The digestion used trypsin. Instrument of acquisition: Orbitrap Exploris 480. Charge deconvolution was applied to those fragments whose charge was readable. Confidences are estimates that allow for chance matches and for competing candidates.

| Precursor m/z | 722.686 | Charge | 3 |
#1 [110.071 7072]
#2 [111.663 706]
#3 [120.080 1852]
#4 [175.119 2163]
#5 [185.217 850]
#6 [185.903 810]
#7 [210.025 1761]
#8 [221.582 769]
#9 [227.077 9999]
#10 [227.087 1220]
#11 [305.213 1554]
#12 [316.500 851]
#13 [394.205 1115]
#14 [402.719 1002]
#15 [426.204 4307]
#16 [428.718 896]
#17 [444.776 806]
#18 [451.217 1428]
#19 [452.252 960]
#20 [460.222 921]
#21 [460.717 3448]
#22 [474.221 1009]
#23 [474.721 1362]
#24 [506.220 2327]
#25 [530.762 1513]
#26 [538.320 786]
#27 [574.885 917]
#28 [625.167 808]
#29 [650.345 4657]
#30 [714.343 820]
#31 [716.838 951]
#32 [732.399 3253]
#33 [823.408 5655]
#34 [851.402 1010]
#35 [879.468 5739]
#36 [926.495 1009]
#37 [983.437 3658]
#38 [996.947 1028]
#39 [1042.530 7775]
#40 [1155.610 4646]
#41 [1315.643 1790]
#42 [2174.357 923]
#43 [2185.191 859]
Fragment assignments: 110.071 (imm H) | 120.080 (imm F) | 175.119 (y1) | 305.213 (tag ion) | 426.204 (b4++) | 452.252 (b1) | 506.220 (b5++) | 650.345 (b3-CH4SO) | 714.343 (b3) | 732.399 (y7) | 823.408 (a4) | 851.402 (b4) | 879.468 (y8) | 1042.530 (y9) | 1155.610 (y10) | 1315.643 (y11)
Call: [TMTpro]-M[Oxidation]FDHC[Carbamidomethyl]LYFNTSALAR (99%)
Modified residues: a TMTpro tag on the N-terminus, oxidation on M1 and carbamidomethylation on C5
Calculated mass: 2165.0359 Da
Backbone bonds with an ion: 8 of 14
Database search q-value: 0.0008
Observed mass: 2165.036 Da
Order taken from the database: F2-D3, N9-A14